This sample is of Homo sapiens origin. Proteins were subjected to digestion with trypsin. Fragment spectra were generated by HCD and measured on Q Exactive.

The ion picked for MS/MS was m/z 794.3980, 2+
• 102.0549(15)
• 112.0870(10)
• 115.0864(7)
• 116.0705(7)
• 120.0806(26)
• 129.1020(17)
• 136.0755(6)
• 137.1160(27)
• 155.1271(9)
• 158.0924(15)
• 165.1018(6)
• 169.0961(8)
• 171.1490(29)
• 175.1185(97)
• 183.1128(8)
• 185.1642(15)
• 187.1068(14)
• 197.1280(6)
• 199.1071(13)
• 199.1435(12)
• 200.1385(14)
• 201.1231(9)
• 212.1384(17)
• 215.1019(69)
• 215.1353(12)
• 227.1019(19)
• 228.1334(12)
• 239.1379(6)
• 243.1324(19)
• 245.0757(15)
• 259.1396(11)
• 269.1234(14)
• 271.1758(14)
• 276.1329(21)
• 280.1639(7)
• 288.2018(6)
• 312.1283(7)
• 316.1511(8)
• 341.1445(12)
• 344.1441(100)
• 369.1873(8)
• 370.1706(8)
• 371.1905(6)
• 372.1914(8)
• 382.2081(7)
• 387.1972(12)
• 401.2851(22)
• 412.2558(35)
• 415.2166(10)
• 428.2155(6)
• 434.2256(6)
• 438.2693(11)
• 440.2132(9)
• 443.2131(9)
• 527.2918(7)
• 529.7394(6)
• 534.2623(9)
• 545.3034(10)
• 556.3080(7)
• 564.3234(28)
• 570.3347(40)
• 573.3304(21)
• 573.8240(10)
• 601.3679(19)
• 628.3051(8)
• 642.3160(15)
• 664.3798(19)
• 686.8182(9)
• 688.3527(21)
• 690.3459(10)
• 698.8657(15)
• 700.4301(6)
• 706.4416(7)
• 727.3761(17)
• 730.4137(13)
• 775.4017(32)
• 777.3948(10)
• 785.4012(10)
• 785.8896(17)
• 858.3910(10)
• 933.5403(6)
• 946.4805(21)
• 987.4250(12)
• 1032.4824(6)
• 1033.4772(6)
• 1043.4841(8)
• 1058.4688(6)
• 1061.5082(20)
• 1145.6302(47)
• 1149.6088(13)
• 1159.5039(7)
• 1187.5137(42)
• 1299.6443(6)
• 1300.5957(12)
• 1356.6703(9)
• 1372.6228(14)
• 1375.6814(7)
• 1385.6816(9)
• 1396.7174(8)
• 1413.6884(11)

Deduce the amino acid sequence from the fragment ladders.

Neutral mass 1586.781 Da (precursor m/z 794.3980, 2+).

y series, reading in from the C-terminus, initial value water plus a proton (19.018):
y1 175.1185: +156.1007 = R
y2 288.2018: +113.0833 = L/I
y3 401.2851: +113.0833 = L/I
y5 601.3679: +200.0828 = possibly A + E (order not shown)
y6 730.4137: +129.0458 = E
y8 946.4805: +216.0668 = possibly D + T, or E + S (order not shown)
y9 1061.5082: +115.0277 = D
From the final y ion to the full peptide (MH+): 526.28 = residues not identified by this step

With a proton (1.007) as the starting point, the b ladder from the N-terminus reads:
b2 199.1435: +198.1362 = tentatively V + V
b3 371.1905: +172.0470 = D(+57.02)
b4 527.2918: +156.1013 = R
b5 642.3160: +115.0242 = D
b7 858.3910: +216.0750 = possibly D + T, or E + S (order not shown)
b8 987.4250: +129.0340 = E
b9 1058.4688: +71.0438 = A
b10 1187.5137: +129.0449 = E
b11 1300.5957: +113.0820 = L/I
b12 1413.6884: +113.0927 = L/I
MH+ minus water minus the last b ion: 156.09 = R

These steps get as far as [gap 198.1362]D(cam)RD[gap 216.0750]EAELLR, leaving the gaps open. Any L could be I.

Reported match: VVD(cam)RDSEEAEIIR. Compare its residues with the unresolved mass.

The gap of 198.1362 is VV, calculated 198.137.
The gap of 216.0750 is SE, calculated 216.075.
Calculated mass 1586.790 Da; observed 1586.781 Da.

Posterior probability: 90%
What each peak is: 102.0549 -> immonium E, 112.0870 -> immonium R-NH3, 158.0924 -> y1-NH3, 171.1490 -> a2, 175.1185 -> y1, 199.1435 -> b2, 271.1758 -> y2-NH3, 288.2018 -> y2, 371.1905 -> b3, 401.2851 -> y3, 443.2131 -> EAEI internal, 527.2918 -> b4, 529.7394 -> b9++, 601.3679 -> y5, 642.3160 -> b5, 686.8182 -> y11-NH3++, 730.4137 -> y6, 785.4012 -> precursor-H2O++, 785.8896 -> precursor-NH3++, 858.3910 -> b7, 946.4805 -> y8, 987.4250 -> b8, 1058.4688 -> b9, 1061.5082 -> y9, 1187.5137 -> b10, 1300.5957 -> b11, 1372.6228 -> y11-NH3, 1385.6816 -> a12, 1413.6884 -> b12